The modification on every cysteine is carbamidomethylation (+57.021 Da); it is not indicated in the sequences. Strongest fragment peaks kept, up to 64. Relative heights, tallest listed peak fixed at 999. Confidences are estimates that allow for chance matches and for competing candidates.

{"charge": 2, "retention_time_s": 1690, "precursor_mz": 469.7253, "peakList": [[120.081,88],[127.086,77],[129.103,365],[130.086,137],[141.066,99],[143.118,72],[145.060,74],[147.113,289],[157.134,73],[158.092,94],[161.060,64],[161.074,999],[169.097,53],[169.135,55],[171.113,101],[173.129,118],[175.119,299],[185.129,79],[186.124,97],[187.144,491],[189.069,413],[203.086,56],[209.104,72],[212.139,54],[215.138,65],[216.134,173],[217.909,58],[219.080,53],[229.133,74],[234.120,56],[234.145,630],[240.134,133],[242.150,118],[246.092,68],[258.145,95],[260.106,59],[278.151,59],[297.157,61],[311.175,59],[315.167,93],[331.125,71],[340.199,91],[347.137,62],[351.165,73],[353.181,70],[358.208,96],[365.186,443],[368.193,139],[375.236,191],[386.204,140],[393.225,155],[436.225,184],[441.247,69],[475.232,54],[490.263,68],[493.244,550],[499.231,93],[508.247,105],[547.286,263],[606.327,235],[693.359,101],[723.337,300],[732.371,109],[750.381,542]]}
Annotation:
| m/z | ion |
|---|---|
| 147.113 | y1 +K |
| 234.145 | y2 +S |
| 365.186 | y3 +M |
| 436.225 | y4 +A |
| 493.244 | y5 +G |
| 606.327 | y6 +L |
| 693.359 | y7 +S |
| 750.381 | y8 +G |
| 189.069 | b2 +GM |
| 246.092 | b3 +G |
| 129.103 | y1-H2O |
| 130.086 | y1-NH3 |
| 216.134 | y2-H2O |
| 475.232 | y5-H2O |
| 732.371 | y8-H2O |
| 161.074 | a2 |
| 143.118 | int LG-CO |
| 145.060 | int GS |
| 171.113 | int LG |
| 203.086 | int AM |
| 219.080 | int MS |
| 240.134 | int GSL-H2O |
| 242.150 | int LGA |
| 258.145 | int GSL |
| 260.106 | int GAM |
| 315.167 | int GSLG |
| 347.137 | int GAMS |
Proposed sequence: GMGSLGAMSK (firm, 99%)
Modifications: none
Share of listed intensity explained: 60%
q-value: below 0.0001
Protein match: Inosine-5'-monophosphate dehydrogenase (guaB, B4EY60)
Protein positions: 387-396
Neutral mass: 937.436 Da
Order taken from the database: G1-M2

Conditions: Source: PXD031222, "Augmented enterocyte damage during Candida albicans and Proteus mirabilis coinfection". Organisms in this study: Candida albicans and Proteus mirabilis HI4320. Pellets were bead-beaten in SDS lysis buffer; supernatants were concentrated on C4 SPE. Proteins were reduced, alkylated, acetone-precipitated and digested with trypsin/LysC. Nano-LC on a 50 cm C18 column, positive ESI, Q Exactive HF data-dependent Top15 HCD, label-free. Sample details: strain: HI4320; medium: KBM cell culture medium; treatment: none (unconditioned medium); time: 5 h. Proteins were cut into peptides with trypsin. The peptides were measured on Q Exactive HF.